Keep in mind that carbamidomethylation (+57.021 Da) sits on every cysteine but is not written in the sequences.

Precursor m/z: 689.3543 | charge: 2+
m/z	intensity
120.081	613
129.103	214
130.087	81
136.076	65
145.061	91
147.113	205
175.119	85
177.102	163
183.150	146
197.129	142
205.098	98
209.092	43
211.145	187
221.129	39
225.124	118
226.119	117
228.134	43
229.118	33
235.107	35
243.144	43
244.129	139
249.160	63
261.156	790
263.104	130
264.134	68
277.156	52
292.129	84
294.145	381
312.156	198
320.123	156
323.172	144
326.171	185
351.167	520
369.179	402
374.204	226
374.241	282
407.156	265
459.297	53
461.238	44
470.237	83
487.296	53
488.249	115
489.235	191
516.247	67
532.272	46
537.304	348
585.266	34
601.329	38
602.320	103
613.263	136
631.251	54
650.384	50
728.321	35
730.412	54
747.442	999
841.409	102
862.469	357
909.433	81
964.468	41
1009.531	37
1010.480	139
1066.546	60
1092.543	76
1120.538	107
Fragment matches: y1 = 147.11 | y2 = 261.16 | y3 = 374.24 | y4 = 537.30 | y5 = 650.38 | y6 = 747.44 | y7 = 862.47 | y8 = 1009.53 | b2 = 225.12 | b3 = 312.16 | b4 = 369.18 | b5 = 516.25 | b7 = 728.32 | b8 = 841.41 | y1-H2O = 129.10 | y1-NH3 = 130.09 | y2-H2O = 243.14 | y2-NH3 = 244.13 | y6-NH3 = 730.41 | b3-H2O = 294.15 | b4-H2O = 351.17 | b6-H2O = 613.26 | a2 = 197.13 | a5 = 488.25 | internal SG = 145.06 | internal GF-CO = 177.10 | internal PL-CO = 183.15 | internal GF = 205.10 | internal PL = 211.15 | internal IN = 228.13 | internal FD-CO = 235.11 | internal LY-CO = 249.16 | internal FD = 263.10 | internal LY = 277.16 | internal SGF = 292.13 | internal GFD = 320.12 | internal DPL = 326.17 | internal SGFD = 407.16 | internal PLYI = 487.30 | internal DPLY = 489.24 | immonium F = 120.08 | immonium Y = 136.08
Top candidate: [Gln->pyro-Glu]-QLSGFDPLYINK - confident, 99%
Mods: cyclisation to pyroglutamate on the N-terminus; Molecular formula: C65H96N14O19; Calculated mass: 1376.6976 Da; Explained intensity: 83%; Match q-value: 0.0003; Order taken from the database: Q1-L2

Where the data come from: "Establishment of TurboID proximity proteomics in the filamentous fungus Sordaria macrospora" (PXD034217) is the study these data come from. In terms of species, the sample is from Sordaria macrospora. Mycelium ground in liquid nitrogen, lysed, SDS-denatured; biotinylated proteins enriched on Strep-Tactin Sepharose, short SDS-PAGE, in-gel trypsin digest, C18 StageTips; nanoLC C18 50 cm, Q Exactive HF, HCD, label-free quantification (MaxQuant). Sample details: material: mycelium; medium: Sordaria Westergaard's medium with 50 nM biotin and 40 mg/L arginine; time: 4 days growth; treatment: biotin boost 10 µM, 30 min; extract: biotin affinity purification (Strep-Tactin). Digested with trypsin. Run on Q Exactive HF. Where isotope peaks gave a fragment's charge, it was converted to its singly charged m/z.